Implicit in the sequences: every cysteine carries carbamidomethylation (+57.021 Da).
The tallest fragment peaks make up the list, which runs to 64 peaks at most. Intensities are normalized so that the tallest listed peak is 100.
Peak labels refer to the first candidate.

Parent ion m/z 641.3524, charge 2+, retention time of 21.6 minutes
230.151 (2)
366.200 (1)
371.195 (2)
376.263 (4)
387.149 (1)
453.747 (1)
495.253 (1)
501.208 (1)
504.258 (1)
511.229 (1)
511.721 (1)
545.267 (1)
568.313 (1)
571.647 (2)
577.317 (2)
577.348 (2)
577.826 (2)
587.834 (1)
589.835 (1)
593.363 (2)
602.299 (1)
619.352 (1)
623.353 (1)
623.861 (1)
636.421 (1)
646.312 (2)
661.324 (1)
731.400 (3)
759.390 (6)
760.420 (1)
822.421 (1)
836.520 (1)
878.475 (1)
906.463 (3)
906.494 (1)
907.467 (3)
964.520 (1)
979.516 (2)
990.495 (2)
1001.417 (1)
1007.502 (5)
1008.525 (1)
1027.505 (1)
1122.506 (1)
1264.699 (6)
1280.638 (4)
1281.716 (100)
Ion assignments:
376.26,y3+
636.42,y5+
836.52,y7+
646.31,b5+
759.39,b6+
906.46,b7+
1007.50,b8+
504.26,b8++
568.31,b9++
371.20,b6-H2O++
990.50,b8-NH3+
495.25,b8-H2O++
979.52,a8+
1281.72,precursor+
907.47,b7+ M+1
Proposed sequence: RCEVTLFTKK - good, 90%
Modified residues: only the fixed ones
Mass error: -0.7 ppm
Cleavages seen: 6 of 9
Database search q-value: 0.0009
Measured neutral mass: 1280.690 Da

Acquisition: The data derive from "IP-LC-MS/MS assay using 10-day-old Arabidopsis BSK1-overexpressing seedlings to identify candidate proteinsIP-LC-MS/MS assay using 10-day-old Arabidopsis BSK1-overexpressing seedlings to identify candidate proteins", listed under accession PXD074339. The material is from Arabidopsis thaliana. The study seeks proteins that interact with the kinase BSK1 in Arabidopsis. Sample details: material: seedlings; time: 10 days; extract: anti-GFP immunoprecipitation. Proteolysis: trypsin. The fragmentation method was CID, and the measurements were made on timsTOF Pro.